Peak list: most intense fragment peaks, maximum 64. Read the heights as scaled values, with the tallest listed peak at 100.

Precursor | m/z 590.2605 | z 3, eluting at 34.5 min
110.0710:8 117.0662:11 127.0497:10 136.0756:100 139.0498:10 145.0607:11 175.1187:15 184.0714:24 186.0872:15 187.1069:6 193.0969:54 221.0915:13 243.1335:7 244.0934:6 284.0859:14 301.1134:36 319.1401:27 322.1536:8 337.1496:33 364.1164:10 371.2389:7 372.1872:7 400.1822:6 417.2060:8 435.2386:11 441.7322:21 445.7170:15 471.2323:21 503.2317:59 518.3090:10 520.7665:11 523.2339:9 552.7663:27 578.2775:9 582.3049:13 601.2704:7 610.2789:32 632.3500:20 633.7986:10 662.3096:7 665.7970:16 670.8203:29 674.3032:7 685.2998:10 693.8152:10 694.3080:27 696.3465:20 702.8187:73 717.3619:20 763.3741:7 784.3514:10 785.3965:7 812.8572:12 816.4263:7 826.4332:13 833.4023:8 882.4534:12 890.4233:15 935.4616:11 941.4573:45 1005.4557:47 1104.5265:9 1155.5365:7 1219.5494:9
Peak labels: y_1 +R at 175.1187, y_2 +M(ox) at 322.1536, y_3 +I at 435.2386, y_4 +F at 582.3049, y_5 +N at 696.3465, y_6 +H at 833.4023, y_6^2+ at 417.2060, y_7 +G at 890.4233, y_7^2+ at 445.7170, y_8 +D at 1005.4557, y_8^2+ at 503.2317, y_9 +V at 1104.5265, y_9^2+ at 552.7663, y_10 +D at 1219.5494, y_10^2+ at 610.2789, y_11^2+ +Q at 674.3032, y_12^2+ +G at 702.8187, y_13^2+ +Y at 784.3514, y_13^3+ at 523.2339, y_14^2+ +G at 812.8572, b_2 +GS at 145.0607, y_3-CH4SO at 371.2389, y_4-CH4SO at 518.3090, y_5-CH4SO at 632.3500, y_7-CH4SO at 826.4332, y_8-CH4SO at 941.4573, y_8-CH4SO^2+ at 471.2323, y_9-CH4SO^2+ at 520.7665, y_10-CH4SO^2+ at 578.2775, y_10-H2O^2+ at 601.2704, y_11-NH3^2+ at 665.7970, y_12-CH4SO^2+ at 670.8203, y_12-H2O^2+ at 693.8152, y_12-NH3^2+ at 694.3080, b_2-H2O at 127.0497, b_3-H2O at 184.0714, a_2 at 117.0662, int(GQ) at 186.0872, int(GY-CO) at 193.0969, int(GY) at 221.0915, int(QD) at 244.0934, int(GQD) at 301.1134, int(GQDV) at 400.1822, immonium H at 110.0710, immonium Y at 136.0756
Shortlist:
1. GSGYGQDVDGHNFIM(ox)R (prob. 0.99)
PTMs: oxidation on M15
Molecular formula: C74H109N23O26S
Precursor error: -2.2 ppm
Protein match: CMP-N-acetylneuraminate-beta-galactosamide-alpha-2,3-sialyltransferase 2 (ST3GAL2, Q16842)
Position in protein: 163-178
Precursor neutral mass: 1767.760 Da
Stretches of unproven order: G1-S2

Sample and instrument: The sample was obtained from Homo sapiens. The sample was digested using trypsin. Tandem mass spectra were obtained by HCD.